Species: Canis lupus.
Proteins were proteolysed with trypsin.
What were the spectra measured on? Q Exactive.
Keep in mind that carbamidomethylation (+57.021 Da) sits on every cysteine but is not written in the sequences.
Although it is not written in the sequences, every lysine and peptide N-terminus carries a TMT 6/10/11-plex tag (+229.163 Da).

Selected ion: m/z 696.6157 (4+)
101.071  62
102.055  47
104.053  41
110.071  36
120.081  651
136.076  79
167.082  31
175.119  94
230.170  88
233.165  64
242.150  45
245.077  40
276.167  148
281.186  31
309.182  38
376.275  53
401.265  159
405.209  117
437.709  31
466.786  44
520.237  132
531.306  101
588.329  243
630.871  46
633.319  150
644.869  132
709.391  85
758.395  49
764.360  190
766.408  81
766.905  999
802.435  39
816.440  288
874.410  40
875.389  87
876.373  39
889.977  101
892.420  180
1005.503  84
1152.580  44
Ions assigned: 101.07: imm(Q), 102.06: imm(E), 104.05: imm(M), 120.08: imm(F), 175.12: y1+, 230.17: tag ion, 242.15: int. IQ, 245.08: int. ED, 276.17: y2+, 401.27: b3++, 405.21: y3+, 437.71: y7-H2O++, 466.79: b4++, 520.24: y4+, 531.31: b5++, 588.33: b6++, 633.32: y5+, 644.87: b7++, 709.39: b8++, 758.40: b9-NH3++, 764.36: y6+, 766.91: b9++, 816.44: b10++, 874.41: y7-H2O+, 875.39: y7-NH3+, 889.98: b11++, 892.42: y7+, 1005.50: y8+, 1152.58: y9+
Suggested sequence: VKDMENLEDVFIQMLDETR
Chance of being right: 99%
Not ruled out: none found
Molecular formula: C115[13C]8H201N27[15N]2O39S2; Monoisotopic mass: 2782.4287 Da; Explained intensity: 89%; Bond coverage: 16 of 18; Species: Canis lupus; Neutral mass: 2782.434 Da; Residues the ladder does not order: V1-D3